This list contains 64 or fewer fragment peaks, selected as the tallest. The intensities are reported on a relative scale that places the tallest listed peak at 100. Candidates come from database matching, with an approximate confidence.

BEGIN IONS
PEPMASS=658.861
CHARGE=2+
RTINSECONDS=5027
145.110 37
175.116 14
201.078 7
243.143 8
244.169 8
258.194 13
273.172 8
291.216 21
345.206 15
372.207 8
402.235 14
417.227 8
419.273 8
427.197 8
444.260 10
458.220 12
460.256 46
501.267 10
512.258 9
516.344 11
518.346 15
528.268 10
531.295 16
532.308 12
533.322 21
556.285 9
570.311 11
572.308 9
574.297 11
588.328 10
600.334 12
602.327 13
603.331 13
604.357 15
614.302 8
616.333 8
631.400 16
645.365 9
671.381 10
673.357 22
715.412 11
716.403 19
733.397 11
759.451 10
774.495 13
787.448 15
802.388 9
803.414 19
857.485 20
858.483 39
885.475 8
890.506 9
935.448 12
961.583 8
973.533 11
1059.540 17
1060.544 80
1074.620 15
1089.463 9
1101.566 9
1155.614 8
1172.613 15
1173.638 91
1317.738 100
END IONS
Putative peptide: [+144.1021]-ISDAAAEIVAGR, near certain, 99%
Modifications: an iTRAQ 4-plex tag on the N-terminus | Calculated mass: 1315.7218 Da | Cleavages seen: 6 of 11 | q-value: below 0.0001 | Source protein: Fumarate hydratase class II (fumC, B7J7Y7) | Species: Acidithiobacillus ferrooxidans
Assigned peaks: 145.110 is whole tag, 175.116 is y1, 258.194 is b1, 460.256 is b3, 531.295 is b4, 602.327 is b5, 645.365 is a6, 673.357 is b6, 715.412 is y7, 857.485 is y9, 1059.540 is y11

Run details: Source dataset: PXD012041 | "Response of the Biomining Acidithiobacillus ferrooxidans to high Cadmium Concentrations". The origin of the sample is Acidithiobacillus ferrooxidans ATCC 53993. Experimental condition: strain: ATCC 53993; material: cells; itraq mix: control (114), adapted to 100 mM CdSO4 (115), 60 min shock in 75 mM CdSO4 (116). The peptides come from proteins digested with trypsin. Spectrometer: TripleTOF 5600.